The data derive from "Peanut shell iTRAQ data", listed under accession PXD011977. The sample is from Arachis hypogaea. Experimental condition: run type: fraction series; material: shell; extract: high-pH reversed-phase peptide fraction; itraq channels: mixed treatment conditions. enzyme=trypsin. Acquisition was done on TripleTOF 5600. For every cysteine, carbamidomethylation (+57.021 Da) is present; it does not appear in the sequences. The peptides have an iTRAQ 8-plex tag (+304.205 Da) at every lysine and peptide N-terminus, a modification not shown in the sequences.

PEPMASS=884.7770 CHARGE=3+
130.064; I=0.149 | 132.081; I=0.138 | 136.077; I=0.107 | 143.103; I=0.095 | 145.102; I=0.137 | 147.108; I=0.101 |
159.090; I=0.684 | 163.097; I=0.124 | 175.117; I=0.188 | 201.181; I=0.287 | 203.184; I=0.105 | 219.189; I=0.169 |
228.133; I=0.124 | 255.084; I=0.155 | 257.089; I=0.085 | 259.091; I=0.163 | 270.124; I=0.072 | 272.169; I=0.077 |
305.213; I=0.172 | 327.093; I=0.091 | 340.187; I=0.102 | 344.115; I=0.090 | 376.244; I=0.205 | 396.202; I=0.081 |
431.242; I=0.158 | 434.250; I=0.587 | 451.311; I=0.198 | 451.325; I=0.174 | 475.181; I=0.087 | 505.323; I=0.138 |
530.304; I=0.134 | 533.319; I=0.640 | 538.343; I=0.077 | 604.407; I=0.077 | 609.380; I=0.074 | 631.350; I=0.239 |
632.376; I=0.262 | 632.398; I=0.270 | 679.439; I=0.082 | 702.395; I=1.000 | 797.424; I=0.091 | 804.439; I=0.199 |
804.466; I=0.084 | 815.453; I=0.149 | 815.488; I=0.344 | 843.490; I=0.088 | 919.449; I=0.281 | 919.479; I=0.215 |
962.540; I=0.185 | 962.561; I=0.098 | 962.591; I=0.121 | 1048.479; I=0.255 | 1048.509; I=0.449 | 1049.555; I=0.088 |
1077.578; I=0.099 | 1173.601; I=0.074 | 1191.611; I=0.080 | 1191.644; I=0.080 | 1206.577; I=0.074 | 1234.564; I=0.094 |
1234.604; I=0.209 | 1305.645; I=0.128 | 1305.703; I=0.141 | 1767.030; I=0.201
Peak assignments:
y1	175.117
y3	431.242
y4	530.304
y5	631.350
y6	702.395
y7	815.488
y8	962.540
y9	1077.578
y10	1191.611
y11	1305.645
b1	434.250
b2	533.319
b3	632.398
b5	804.439
b6	919.479
b7	1048.509
b8	1234.604
y10-H2O	1173.601
a2	505.323
a3	604.407
int. LN	228.133
immonium W	159.090
intact tag	305.213
Suggested sequence: EVVGDDEWLNNDFIATVQQR [99%]
Modifications: only the fixed ones
Explained intensity: 55%
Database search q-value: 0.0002
Precursor neutral mass: 2651.309 Da